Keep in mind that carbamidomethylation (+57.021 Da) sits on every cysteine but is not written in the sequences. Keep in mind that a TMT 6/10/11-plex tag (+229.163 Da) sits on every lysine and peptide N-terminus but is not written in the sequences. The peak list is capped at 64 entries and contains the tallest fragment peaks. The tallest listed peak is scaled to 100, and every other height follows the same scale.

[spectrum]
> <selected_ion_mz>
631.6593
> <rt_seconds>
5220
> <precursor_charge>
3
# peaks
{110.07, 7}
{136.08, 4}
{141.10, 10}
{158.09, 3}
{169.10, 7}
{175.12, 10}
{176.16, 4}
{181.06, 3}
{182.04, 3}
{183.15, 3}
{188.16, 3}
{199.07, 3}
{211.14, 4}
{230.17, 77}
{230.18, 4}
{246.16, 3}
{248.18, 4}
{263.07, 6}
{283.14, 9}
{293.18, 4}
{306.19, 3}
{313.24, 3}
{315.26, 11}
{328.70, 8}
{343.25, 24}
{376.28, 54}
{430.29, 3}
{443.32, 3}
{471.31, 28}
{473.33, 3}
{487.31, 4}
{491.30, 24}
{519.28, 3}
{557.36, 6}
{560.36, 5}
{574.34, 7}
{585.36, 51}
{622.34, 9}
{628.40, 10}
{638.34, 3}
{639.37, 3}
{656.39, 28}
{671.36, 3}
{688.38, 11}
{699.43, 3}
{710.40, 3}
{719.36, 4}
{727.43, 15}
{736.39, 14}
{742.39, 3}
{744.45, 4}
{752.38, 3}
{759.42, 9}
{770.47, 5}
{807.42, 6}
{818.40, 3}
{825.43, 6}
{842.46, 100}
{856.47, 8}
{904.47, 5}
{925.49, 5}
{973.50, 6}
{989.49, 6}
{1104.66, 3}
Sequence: LQNAADM[Oxidation]PANMDK (0.99)
Mods: oxidation on M7 | Monoisotopic mass: 1891.9538 Da | Mass error: +1.2 ppm | Explained intensity: 77% | Source protein: Cytosolic purine 5'-nucleotidase (NT5C2, A0A4X1TSX3) | Protein's organism: Sus scrofa | Observed mass: 1891.956 Da | Stretches of unproven order: none
Fragment annotation: 842.46 b6, 230.17 whole tag, 376.28 y1, 585.36 b3, 471.31 b2, 656.39 b4, 343.25 b1, 491.30 y2, 727.43 b5, 736.39 y4, 315.26 a1, 628.40 a4, 141.10 internal PA-CO, 283.14 internal PAN, 622.34 y3, 169.10 internal PA, 557.36 a3, 825.43 b6-NH3, 263.07 internal DM[Oxidation], 807.42 y5, 989.49 b7, 904.47 y6, 925.49 b7-CH4SO, 719.36 y4-NH3, 710.40 b5-NH3, 639.37 b4-NH3, 246.16 y2++, 443.32 a2, 699.43 a5

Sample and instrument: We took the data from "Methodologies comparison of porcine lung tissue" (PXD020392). The sample was sourced from Sus scrofa domesticus. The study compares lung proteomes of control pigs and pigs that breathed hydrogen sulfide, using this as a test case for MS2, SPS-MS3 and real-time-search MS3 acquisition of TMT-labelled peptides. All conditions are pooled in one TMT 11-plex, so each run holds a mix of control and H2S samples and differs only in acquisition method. Experimental condition: material: lung tissue; tmt mix: control and hydrogen sulfide inhalation lung samples; fraction: fraction 4. Digested with trypsin. These are HCD spectra acquired on Orbitrap Fusion Lumos.